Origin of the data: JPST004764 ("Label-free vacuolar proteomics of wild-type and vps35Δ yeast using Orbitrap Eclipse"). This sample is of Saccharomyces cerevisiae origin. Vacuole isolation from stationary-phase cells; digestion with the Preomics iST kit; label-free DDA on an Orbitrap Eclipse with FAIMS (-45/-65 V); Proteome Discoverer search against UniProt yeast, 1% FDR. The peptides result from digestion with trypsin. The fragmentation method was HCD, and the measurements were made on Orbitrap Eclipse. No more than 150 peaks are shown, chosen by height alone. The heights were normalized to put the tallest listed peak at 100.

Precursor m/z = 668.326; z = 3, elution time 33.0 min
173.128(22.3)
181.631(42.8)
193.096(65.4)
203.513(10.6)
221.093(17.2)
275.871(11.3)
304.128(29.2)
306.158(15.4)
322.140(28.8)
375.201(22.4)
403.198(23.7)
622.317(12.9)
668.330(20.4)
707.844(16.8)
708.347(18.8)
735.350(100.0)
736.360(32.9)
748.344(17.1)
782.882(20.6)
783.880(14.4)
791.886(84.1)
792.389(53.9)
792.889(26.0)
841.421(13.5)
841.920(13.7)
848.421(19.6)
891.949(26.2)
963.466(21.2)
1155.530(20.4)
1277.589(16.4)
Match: GYTVPAHSLDNIN(deam)GVDTTK
Est. probability: 0.75
Competing matches: anything else [0.25]
Explained peaks:
y7+ 735.35
y8+ 848.42
y13++ 707.84
y15++ 791.89
y16++ 841.42
y17++ 891.95
b2+ 221.09
b3+ 322.14
b11+ 1155.53
y15-H2O++ 782.88
b3-H2O+ 304.13
b4-H2O+ 403.20
b7-H2O+ 708.35
a2+ 193.10
p+++ 668.33
internal PAH 306.16
y15++ M+1 792.39
y15++ M+2 792.89
y16++ M+1 841.92